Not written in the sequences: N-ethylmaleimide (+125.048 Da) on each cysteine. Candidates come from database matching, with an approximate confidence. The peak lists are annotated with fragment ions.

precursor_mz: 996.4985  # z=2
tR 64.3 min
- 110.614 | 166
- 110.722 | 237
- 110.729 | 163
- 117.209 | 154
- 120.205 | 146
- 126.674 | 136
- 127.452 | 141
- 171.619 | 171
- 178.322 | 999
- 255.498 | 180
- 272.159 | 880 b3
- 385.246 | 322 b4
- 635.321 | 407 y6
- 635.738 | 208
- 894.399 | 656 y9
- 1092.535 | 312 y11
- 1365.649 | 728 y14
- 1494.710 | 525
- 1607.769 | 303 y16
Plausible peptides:
1. TVAILEDGTVVSGDSMGNVK	0.90
Modified residues: none; Intensity explained: 53%; Observed mass: 1990.982 Da; Order not shown by the fragments: T1-A3, L5-E6, D7-T9, S12-D14, S15-K20

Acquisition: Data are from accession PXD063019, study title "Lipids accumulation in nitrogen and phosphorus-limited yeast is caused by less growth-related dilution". Organisms in this study: Yarrowia lipolytica and Rhodotorula toruloides. The study tests whether lipid accumulation in nitrogen- or phosphorus-limited oleaginous yeasts comes from higher lipid biosynthetic flux or from less dilution by growth, using 13C-glucose tracing and quantitative proteomics in Rhodotorula toruloides and Yarrowia lipolytica. These runs are label-free, absolute-quantification proteomics of R. toruloides lysate spiked with the UPS2 standard and fractionated by reverse-phase HPLC. Sample conditions: strain: IFO0880; material: cells; method: label-free data-dependent acquisition, Orbitrap Fusion Lumos. Enzymatic digestion was performed using trypsin. These are HCD spectra.